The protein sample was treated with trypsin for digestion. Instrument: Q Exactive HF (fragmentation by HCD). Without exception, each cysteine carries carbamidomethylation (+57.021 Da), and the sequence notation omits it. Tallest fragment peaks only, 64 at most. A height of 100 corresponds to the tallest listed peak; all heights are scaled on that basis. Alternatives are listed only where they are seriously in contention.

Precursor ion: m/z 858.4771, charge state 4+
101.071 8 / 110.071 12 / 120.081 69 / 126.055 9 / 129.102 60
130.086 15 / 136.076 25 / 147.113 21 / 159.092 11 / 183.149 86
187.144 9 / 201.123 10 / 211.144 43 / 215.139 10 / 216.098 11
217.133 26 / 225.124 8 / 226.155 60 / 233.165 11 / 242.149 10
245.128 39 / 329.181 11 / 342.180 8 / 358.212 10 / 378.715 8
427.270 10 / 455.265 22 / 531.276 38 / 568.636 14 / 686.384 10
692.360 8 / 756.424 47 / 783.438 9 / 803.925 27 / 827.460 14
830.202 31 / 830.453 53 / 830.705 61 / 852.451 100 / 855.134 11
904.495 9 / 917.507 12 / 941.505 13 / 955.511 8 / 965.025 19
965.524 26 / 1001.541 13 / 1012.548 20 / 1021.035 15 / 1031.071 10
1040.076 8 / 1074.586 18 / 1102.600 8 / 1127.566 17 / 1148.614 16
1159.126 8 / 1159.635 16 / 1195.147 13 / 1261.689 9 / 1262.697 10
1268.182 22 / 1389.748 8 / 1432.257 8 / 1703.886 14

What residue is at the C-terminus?
K, that is, lysine.

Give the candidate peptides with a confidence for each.
LPPFITNLFAFLQPKPPPATIDANAPKPTGEK
Match confidence: 99%

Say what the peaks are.
- 101.071: Imm-Q
- 120.081: Imm-F
- 129.102: y1-H2O
- 130.086: y1-NH3
- 147.113: y1
- 183.149: a2
- 187.144: IT-CO internal
- 211.144: b2
- 215.139: IT internal
- 216.098: TN internal
- 217.133: PF-CO internal
- 226.155: PK internal
- 242.149: LQ internal
- 245.128: PF internal
- 329.181: ITN internal
- 342.180: PPF internal
- 358.212: PFI internal
- 378.715: y7^2
- 427.270: a4
- 455.265: b4
- 531.276: y5
- 568.636: y17^3
- 686.384: PFITNL internal
- 756.424: y7
- 783.438: b7
- 803.925: y16^2
- 827.460: y8
- 830.202: y31^4
- 830.453: y31^4+i
- 830.705: y31^4+2i
- 852.451: y17^2
- 941.505: y9
- 965.025: y19^2
- 965.524: y19^2+i
- 1012.548: y10
- 1127.566: y11
- 1159.126: y22^2
- 1159.635: y22^2+i
- 1261.689: b11
- 1262.697: b11+i
- 1268.182: y24^2
- 1432.257: y27^2
- 1703.886: y17